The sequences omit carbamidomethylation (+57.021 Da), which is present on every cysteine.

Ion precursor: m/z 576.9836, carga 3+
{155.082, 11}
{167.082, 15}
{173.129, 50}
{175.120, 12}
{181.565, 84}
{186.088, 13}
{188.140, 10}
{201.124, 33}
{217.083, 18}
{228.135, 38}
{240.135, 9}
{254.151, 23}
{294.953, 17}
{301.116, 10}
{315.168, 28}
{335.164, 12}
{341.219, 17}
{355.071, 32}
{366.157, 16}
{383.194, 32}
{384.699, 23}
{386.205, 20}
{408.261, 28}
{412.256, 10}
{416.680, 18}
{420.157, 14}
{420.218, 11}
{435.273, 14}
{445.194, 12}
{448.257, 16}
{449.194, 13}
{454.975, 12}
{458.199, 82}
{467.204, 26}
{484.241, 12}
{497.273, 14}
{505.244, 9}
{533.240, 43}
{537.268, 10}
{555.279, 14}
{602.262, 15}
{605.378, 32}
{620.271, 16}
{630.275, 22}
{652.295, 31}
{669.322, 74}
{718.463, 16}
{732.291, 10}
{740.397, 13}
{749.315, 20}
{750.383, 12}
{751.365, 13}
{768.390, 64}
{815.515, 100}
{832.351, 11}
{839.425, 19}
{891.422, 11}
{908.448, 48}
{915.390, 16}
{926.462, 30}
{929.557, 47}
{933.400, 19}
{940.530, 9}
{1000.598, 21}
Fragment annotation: y(1)+ +R 175.12, y(3)+ +FL 435.27, y(4)+ +K(ac) 605.38, y(5)+ +L 718.46, y(6)+ +P 815.52, y(6)++ 408.26, y(7)+ +N 929.56, y(8)+ +A 1000.60, b(2)+ +TD 217.08, b(4)+ +ID 445.19, b(6)+ +AN 630.28, internal DAN 301.12
Proposed sequence: TDIDANVANPLK(ac)FLR
Certainty: 0.99
Modifications: acetylation on K12
Precursor error: +4.8 ppm
Organism: Saccharomyces cerevisiae
Residues the ladder does not order: T1-D2, I3-D4, A5-N6, F13-L14

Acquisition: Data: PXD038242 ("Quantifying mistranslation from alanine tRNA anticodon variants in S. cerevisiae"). Biological source: Saccharomyces cerevisiae. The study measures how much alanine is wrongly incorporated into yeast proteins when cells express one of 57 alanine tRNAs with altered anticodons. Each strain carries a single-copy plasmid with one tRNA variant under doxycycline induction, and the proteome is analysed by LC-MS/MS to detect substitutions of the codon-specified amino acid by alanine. Experimental condition: material: cells; medium: medium lacking leucine and uracil. Digestion enzyme: trypsin. Instrument: Orbitrap Eclipse, HCD.